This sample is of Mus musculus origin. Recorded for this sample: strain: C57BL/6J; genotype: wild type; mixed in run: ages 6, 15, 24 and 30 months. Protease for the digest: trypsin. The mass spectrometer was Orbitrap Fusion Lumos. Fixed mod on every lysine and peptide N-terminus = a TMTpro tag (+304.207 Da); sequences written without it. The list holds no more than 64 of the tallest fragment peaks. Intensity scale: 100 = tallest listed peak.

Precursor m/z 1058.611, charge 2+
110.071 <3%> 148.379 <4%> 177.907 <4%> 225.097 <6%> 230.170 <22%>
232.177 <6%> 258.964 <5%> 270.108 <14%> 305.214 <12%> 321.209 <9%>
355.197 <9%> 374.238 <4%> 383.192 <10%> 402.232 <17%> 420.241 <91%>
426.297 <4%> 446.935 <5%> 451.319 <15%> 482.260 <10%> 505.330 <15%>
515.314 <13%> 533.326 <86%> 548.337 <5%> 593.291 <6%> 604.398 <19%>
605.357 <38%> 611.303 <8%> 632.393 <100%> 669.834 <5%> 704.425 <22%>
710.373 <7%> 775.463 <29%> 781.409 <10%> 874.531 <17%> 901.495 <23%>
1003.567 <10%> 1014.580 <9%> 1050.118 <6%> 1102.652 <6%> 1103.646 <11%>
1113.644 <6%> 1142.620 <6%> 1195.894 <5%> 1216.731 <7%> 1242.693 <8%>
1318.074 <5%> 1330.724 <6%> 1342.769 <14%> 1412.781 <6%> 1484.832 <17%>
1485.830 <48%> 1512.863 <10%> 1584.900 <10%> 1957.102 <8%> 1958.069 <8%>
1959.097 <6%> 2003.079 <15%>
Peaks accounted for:
451.319	y1 +K
548.337	y2 +D(-18.01)
605.357	y3 +G
704.425	y4 +V
775.463	y5 +A
874.531	y6 +V
1003.567	y7 +E
1102.652	y8 +V
1484.832	y12
420.241	b1 +D
533.326	b2 +I
632.393	b3 +V
901.495	b6 +PGD
1014.580	b7 +I
1113.644	b8 +V
1242.693	b9 +E
515.314	b2-H2O
505.330	a2
604.398	a3
270.108	internal PGD
383.192	internal PGDI
482.260	internal PGDIV
611.303	internal PGDIVE
305.214	cleaved tag
Candidate: DIVPGDIVEVAVGD(-18.01)K
Estimated confidence: 90%
Modified residues: dehydration on D14; Molecular formula: C83[13C]14H160N18[15N]4O29; Calculated mass: 2115.2073 Da; Matched intensity: 66%; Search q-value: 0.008; Neutral mass: 2115.207 Da